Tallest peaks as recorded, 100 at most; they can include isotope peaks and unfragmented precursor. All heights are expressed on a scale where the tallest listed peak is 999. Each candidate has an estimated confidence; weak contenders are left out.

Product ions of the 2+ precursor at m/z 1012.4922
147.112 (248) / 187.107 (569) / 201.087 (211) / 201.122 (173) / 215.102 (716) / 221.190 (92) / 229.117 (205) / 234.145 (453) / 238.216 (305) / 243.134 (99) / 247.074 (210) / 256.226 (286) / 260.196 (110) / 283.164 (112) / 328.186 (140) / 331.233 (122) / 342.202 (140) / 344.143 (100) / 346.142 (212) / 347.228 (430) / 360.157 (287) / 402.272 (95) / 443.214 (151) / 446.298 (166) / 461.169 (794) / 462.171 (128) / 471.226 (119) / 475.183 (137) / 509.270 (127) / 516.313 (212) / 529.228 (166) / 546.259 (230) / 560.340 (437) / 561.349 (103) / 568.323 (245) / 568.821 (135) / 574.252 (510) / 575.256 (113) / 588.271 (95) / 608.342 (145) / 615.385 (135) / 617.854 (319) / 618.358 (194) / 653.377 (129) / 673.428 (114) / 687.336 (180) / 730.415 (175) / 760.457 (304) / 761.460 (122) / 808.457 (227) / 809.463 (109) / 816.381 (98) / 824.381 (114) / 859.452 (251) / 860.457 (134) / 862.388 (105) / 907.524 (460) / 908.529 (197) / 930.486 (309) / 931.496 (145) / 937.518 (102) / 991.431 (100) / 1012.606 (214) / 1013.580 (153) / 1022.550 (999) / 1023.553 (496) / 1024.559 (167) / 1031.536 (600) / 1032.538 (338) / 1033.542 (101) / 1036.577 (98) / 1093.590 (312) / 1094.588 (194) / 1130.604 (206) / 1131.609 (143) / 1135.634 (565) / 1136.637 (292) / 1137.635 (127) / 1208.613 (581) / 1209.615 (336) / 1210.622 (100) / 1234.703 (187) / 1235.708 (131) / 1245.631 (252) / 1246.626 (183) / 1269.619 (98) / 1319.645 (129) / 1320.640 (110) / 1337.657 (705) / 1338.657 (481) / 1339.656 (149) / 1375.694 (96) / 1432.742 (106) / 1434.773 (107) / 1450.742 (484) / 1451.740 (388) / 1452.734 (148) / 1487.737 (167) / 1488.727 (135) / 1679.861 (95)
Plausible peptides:
- DVMDLLEDADFSINVISK: high
Molecular formula: C88H142N20O32S | Precursor mass error: -6.0 ppm | Share of listed intensity explained: 57% | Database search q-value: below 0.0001 | From protein: Glucose-6-phosphate isomerase (pgi, A0ABM5M0D8) | Residues: 127-144 | Neutral mass: 2022.970 Da | Stretches of unproven order: D1-V2
Annotated peaks: y_1 147.112; a_2 187.107; int(SI) 201.122; b_2 215.102; int(DL) 229.117; y_2 234.145; int(LE) 243.134; int(MD) 247.074; int(DLL) 342.202; b_3 346.142; y_3 347.228; int(MDL) 360.157; y_4 446.298; b_4 461.169; b_4 13C 462.171; a_5 546.259; y_5 560.340; b_5 574.252; b_5 13C 575.256; y_6 673.428; b_6 687.336; y_7 760.457; y_7 13C 761.460; b_7 816.381; y_8 907.524; y_8 13C 908.529; y_9 1022.550; y_9 13C 1023.553; y_9 13C2 1024.559; y_10 1093.590; y_10 13C 1094.588; y_11 1208.613; y_11 13C 1209.615; y_11 13C2 1210.622; y_12-H2O 1319.645; y_12-H2O 13C 1320.640; y_12 1337.657; y_12 13C 1338.657; y_12 13C2 1339.656; y_13-H2O 1432.742; y_13 1450.742; y_13 13C 1451.740; y_13 13C2 1452.734
Looks chimeric with: VPTPNVSLVDLVAELNQDVTAEDVNAALK (3+, m/z 1012.20): y_2 260.196; y_3 331.233; y_4 402.272; b_5 509.270; y_5 516.313; b_6 608.342; y_6 615.385; b_8 808.457; y_8 859.452; y_9 930.486; y_10 1031.536; y_11 1130.604; b_11 1135.634; b_12 1234.703; y_12 1245.631; b_14 1434.773; y_14 1487.737

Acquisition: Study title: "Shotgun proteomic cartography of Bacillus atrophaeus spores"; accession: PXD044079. Sample species: Bacillus atrophaeus ATCC 9372. Recorded for this sample: strain: ATCC 9372; material: spores; extract: SDS-PAGE single band, trypsin digest. Peptides were generated by digestion with trypsin. What were the spectra measured on? Q Exactive HF.